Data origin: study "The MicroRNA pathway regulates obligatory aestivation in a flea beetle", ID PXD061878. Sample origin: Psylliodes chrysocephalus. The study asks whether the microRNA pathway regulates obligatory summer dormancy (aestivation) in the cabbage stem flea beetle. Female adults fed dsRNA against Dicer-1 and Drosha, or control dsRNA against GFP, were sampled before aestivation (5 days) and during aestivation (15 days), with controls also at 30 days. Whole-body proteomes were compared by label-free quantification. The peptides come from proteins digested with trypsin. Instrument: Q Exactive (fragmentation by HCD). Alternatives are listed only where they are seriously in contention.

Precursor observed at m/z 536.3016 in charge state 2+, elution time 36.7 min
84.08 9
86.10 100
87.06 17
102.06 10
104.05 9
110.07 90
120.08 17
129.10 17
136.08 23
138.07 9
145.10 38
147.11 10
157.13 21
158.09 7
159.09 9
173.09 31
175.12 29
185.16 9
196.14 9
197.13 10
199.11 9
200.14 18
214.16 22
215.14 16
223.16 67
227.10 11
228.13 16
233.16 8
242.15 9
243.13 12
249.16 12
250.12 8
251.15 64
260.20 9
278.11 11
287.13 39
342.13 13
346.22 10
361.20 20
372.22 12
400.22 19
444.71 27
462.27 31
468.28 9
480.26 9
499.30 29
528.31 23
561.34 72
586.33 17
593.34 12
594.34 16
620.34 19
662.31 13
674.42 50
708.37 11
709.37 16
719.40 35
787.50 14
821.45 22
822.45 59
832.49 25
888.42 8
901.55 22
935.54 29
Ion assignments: 175.12 -> y(1), 480.26 -> y(4), 593.34 -> y(5), 708.37 -> y(6), 821.45 -> y(7), 251.15 -> b(2), 158.09 -> y(1)-NH3, 346.22 -> b(3)-H2O, 223.16 -> a(2), 86.10 -> imm(L/I), 110.07 -> imm(H), 136.08 -> imm(Y)
Suggested sequence: HLLDLAAYR
Estimated confidence: very strong, 99%
Molecular formula: C49H78N14O13
Precursor mass error: +1.3 ppm
Precursor neutral mass: 1070.589 Da
Residues whose order the peaks leave open: H1-L2, A6-Y8